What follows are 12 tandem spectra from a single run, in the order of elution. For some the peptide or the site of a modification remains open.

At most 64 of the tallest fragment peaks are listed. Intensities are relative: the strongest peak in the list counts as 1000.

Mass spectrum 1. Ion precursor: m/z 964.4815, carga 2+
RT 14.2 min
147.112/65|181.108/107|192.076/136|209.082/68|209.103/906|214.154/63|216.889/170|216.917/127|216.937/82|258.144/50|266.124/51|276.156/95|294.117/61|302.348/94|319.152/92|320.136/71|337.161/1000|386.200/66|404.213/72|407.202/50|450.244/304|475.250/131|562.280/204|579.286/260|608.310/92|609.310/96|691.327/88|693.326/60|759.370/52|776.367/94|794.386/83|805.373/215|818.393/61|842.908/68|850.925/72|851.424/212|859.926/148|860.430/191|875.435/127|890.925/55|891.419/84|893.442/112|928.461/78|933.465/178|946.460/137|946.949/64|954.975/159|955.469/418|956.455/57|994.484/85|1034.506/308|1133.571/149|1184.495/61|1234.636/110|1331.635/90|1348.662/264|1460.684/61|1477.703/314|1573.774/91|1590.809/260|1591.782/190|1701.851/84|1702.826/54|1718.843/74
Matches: not identified

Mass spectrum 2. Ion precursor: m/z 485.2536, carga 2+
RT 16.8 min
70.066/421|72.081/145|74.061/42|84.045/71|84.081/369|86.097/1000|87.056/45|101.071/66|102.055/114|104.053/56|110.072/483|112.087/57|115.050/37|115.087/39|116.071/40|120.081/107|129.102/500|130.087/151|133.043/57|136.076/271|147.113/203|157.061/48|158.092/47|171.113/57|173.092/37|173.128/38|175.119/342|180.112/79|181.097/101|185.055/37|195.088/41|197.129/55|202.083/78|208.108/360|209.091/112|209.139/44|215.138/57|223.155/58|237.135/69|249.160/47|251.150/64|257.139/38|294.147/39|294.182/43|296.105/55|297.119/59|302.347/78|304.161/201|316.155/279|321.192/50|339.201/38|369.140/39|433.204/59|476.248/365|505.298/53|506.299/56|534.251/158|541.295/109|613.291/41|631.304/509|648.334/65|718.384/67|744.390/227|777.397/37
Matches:
1. QPLPTEER [fairly high, 95%]
Mass error: -0.1 ppm
Explained intensity: 53%
Residues the ladder does not order: Q1-P2
Annotation: 70.066 Imm-P; 74.061 Imm-T; 84.045 Imm-E-H2O; 86.097 Imm-L/I; 101.071 a1; 102.055 Imm-E; 112.087 Imm-R-NH3; 158.092 y1-NH3; 175.119 y1; 208.108 b2-H2O; 209.091 b2-NH3; 304.161 y2; 316.155 y5++; 321.192 b3-H2O; 339.201 b3; 433.204 y3; 476.248 parent-H2O++; 534.251 y4; 613.291 y5-H2O; 631.304 y5; 648.334 b6-H2O; 744.390 y6

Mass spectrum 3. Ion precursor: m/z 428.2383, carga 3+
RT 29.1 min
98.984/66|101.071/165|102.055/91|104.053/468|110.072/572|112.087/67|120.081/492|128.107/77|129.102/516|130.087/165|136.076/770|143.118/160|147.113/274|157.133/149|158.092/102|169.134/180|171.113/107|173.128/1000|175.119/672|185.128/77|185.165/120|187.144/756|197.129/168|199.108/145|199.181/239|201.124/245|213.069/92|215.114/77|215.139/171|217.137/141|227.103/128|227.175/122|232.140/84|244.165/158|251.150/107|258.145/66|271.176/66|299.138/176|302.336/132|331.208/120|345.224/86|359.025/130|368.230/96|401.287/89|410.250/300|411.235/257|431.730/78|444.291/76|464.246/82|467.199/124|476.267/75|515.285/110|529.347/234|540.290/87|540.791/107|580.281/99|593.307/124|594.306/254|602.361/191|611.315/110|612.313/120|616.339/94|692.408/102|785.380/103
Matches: none found

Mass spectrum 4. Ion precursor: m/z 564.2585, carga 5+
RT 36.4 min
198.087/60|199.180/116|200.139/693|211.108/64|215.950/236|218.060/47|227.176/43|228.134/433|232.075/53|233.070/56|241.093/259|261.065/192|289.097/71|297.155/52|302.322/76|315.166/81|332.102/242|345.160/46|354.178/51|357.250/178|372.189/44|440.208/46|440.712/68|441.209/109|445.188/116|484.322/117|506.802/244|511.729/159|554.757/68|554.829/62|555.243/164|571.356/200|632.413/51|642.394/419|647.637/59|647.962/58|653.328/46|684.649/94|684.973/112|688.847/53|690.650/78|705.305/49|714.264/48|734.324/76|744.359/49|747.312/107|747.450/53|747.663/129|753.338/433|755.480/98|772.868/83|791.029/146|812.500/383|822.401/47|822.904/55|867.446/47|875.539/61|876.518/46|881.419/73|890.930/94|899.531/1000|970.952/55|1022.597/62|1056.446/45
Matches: unknown
Part of the spectrum fits: NLSGLASPVLR (2+, m/z 563.83): 228.134 b2; 315.166 b3; 372.189 b4; 484.322 y4; 571.356 y5; 642.394 y6; 755.480 y7; 812.500 y8; 899.531 y9

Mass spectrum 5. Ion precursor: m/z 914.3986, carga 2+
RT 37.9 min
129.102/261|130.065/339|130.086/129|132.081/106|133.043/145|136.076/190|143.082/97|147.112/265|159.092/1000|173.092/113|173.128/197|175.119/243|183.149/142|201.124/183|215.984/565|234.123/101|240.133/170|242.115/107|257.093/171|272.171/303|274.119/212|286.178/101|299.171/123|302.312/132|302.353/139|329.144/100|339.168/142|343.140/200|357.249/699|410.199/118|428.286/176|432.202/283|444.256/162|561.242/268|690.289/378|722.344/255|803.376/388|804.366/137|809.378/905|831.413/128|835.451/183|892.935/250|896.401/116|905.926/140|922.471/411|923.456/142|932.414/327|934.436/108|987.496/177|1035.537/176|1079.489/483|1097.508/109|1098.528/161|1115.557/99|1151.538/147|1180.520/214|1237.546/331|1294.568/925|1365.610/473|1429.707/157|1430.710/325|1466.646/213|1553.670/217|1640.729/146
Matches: unassigned
Part of the spectrum fits: WSSTAGGTFEIEEC[Carbamidomethyl]PR (2+, m/z 913.90): 175.119 y1; 272.171 y2; 274.119 b2; 432.202 y3; 561.242 y4; 690.289 y5; 803.376 y6; 932.414 y7; 1079.489 y8; 1237.546 y10; 1294.568 y11; 1365.610 y12; 1640.729 y15

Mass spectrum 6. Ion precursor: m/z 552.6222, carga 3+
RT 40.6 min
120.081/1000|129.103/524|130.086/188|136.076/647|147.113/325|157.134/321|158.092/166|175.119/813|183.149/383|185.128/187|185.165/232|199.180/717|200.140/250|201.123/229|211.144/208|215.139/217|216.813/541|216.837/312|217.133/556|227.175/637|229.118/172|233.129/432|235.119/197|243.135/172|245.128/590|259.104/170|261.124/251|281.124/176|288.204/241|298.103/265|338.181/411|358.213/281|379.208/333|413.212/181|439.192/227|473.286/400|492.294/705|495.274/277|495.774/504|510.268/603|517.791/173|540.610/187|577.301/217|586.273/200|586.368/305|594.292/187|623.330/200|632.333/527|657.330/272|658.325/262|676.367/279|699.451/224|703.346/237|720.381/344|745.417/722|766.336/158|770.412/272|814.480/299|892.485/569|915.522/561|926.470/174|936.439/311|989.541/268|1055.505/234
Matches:
1. QDAAAFHTDLLNIAR [fairly high, 90%]
Mass error: +1.2 ppm
Explained intensity: 20%
Residues the ladder does not order: Q1-H7, N12-A14
Annotation: 120.081 Imm-F; 158.092 y1-NH3; 175.119 y1; 298.103 b3-NH3; 439.192 b5-H2O; 473.286 y4; 517.791 y9-H2O++; 586.368 y5; 699.451 y6; 814.480 y7; 915.522 y8
Probable second peptide in the scan: VEDLHEVNPMLGFR (3+, m/z 552.61): 229.118 b2; 379.208 y3; 492.294 y4; 594.292 b5; 623.330 y5; 936.439 b8

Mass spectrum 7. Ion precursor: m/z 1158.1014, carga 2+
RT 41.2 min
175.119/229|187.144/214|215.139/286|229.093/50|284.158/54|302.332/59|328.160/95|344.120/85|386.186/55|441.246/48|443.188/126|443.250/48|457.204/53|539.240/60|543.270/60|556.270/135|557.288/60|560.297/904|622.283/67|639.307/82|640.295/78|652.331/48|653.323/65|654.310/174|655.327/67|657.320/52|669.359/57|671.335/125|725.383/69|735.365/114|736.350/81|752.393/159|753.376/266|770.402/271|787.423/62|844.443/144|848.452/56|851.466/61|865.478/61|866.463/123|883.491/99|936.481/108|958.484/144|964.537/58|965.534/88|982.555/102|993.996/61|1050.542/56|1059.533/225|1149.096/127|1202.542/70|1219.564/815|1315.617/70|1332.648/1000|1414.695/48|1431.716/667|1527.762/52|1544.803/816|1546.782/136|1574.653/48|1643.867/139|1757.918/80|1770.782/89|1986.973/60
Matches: none found
Part of the spectrum fits: TLIDNNVLVIC[Carbamidomethyl]TNGGGIPC[Carbamidomethyl]KR (2+, m/z 1157.60): 175.119 y1; 215.139 b2; 443.250 b4; 560.297 y4; 671.335 b6; 770.402 b7; 787.423 y7; 844.443 y8; 883.491 b8; 958.484 y9; 982.555 b9; 1059.533 y10; 1219.564 y11; 1332.648 y12; 1431.716 y13; 1544.803 y14; 1643.867 y15; 1757.918 y16; 1986.973 y18

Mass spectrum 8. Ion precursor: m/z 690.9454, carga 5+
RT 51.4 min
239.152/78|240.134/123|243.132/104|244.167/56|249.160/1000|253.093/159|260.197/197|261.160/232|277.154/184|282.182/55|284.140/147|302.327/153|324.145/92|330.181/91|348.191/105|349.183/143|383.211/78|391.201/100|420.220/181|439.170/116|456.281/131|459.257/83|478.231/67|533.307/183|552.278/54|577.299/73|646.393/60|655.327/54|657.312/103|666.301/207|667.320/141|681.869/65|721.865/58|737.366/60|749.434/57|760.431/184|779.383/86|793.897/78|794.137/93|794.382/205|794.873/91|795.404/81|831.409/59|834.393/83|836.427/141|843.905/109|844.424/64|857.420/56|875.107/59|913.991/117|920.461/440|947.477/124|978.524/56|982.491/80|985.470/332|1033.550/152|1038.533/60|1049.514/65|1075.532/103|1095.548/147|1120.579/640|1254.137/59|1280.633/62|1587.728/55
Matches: none found

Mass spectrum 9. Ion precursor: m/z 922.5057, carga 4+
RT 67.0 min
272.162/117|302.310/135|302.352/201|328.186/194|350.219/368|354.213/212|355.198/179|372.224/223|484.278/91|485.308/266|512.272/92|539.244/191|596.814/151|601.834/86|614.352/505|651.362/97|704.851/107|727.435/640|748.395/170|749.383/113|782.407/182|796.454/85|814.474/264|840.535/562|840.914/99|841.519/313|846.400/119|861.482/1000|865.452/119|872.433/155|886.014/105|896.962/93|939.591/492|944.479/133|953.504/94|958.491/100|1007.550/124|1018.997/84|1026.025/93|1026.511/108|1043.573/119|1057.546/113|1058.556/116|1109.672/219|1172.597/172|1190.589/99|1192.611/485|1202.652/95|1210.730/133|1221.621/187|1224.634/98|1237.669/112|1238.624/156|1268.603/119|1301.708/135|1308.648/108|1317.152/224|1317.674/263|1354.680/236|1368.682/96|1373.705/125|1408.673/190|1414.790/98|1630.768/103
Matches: no peptide assigned

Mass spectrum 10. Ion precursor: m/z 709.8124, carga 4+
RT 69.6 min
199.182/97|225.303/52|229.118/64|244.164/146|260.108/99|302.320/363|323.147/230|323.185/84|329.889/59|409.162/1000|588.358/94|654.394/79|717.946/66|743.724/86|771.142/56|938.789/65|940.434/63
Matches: none found

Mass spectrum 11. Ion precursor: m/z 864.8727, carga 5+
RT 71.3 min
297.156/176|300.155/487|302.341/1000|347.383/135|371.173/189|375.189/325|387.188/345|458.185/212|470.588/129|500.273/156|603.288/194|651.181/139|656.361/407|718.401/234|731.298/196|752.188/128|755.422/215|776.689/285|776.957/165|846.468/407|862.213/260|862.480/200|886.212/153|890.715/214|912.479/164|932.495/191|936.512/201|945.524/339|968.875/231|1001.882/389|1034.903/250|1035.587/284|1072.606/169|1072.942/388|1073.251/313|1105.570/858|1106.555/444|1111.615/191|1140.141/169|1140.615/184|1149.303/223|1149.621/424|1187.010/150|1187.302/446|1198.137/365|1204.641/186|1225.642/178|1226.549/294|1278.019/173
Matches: no peptide assigned

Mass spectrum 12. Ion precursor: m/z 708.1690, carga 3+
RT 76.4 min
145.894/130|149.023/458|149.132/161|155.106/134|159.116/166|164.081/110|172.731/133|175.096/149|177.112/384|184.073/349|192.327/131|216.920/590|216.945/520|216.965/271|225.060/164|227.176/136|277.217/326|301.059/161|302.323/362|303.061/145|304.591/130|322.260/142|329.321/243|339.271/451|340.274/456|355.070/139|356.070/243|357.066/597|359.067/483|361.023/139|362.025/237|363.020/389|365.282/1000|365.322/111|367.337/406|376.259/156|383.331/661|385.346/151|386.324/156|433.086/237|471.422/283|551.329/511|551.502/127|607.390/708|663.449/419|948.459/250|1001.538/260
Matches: not identified

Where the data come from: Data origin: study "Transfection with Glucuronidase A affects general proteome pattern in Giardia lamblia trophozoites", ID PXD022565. Organism: Giardia duodenalis assemblage B. Sample details: strain: WBC6; material: trophozoites; genotype: wild type (untransfected); medium: modified TYI-S-33. Cleaved with trypsin. For these measurements the instrument was Q Exactive HF and fragmentation was done by HCD.